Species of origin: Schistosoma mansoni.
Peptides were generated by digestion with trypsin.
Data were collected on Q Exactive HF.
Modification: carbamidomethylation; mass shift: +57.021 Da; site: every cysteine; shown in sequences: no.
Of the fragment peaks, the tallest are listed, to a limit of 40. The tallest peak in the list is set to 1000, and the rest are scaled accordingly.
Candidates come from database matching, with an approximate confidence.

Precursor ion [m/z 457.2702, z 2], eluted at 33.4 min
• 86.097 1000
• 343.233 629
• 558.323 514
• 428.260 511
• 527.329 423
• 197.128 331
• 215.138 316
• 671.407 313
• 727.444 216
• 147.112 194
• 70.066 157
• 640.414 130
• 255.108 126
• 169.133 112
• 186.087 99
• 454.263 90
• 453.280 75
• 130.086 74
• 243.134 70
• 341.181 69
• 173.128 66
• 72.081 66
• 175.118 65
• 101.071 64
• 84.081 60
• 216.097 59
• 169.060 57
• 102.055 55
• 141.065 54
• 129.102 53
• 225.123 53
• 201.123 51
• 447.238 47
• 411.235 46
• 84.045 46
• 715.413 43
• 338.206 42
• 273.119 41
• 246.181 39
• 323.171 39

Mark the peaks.
y1 = 147.112, y2 = 246.181, y3 = 343.233, y5 = 558.323, y6 = 671.407, b2 = 243.134, y1-18 = 129.102, y1-17 = 130.086, y4-18 = 453.280, y4-17 = 454.263, b2-18 = 225.123, b3-18 = 338.206, a1 = 102.055, a2 = 215.138, int(PV-28) = 169.133, int(LS-28) = 173.128, int(PV) = 197.128, int(LS) = 201.123, int(SQ) = 216.097, P immonium = 70.066, V immonium = 72.081, E-18 immonium = 84.045, K-17 immonium = 84.081, L/I immonium = 86.097, Q immonium = 101.071

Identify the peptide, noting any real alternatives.
ELLSQPVK
Est. probability: 99%
Probable co-eluting peptide: ANSIVPVGR (2+, m/z 456.77): y1 = 175.118, b2 = 186.087, b3 = 273.119, y4 = 428.260, y5 = 527.329, y6 = 640.414, y7 = 727.444